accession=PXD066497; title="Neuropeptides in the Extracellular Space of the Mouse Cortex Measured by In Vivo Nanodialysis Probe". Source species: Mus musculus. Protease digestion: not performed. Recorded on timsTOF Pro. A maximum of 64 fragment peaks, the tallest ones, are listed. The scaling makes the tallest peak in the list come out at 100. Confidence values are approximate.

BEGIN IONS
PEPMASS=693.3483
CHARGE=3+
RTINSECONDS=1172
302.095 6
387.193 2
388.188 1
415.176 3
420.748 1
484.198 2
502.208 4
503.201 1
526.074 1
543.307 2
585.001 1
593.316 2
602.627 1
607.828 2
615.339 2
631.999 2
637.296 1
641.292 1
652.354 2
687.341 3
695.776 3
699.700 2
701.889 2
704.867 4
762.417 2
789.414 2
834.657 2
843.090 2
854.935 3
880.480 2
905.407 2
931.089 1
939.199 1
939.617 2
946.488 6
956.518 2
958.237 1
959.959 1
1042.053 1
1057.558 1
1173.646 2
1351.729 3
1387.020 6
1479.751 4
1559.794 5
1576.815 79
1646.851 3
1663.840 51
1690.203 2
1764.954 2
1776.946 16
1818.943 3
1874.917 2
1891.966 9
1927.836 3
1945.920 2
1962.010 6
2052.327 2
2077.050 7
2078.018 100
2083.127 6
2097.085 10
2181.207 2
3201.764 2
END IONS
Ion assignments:
543.307 y(10)++
607.828 y(11)++
1351.729 y(12)
704.867 y(13)++
1479.751 y(14)
1576.815 y(15)
1663.840 y(16)
1776.946 y(17)
1891.966 y(18)
946.488 y(18)++
302.095 b(3)
415.176 b(4)
502.208 b(5)
1559.794 y(15)-NH3
1646.851 y(16)-NH3
1874.917 y(18)-NH3
484.198 b(5)-H2O
687.341 precursor-H2O+++
2078.018 precursor
Proposed peptide: DADLSPAGHEEAKRGGQALR [fairly confident]
PTMs: none
Formula: C85H140N30O31
Intensity explained: 74%
Bond coverage: 9 of 19
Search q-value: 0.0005
Protein: Phosphoglycerate mutase 1 (Pgam1, Q9DBJ1)
Protein's organism: Mus musculus
Order not shown by the fragments: D1-A2, E11-R20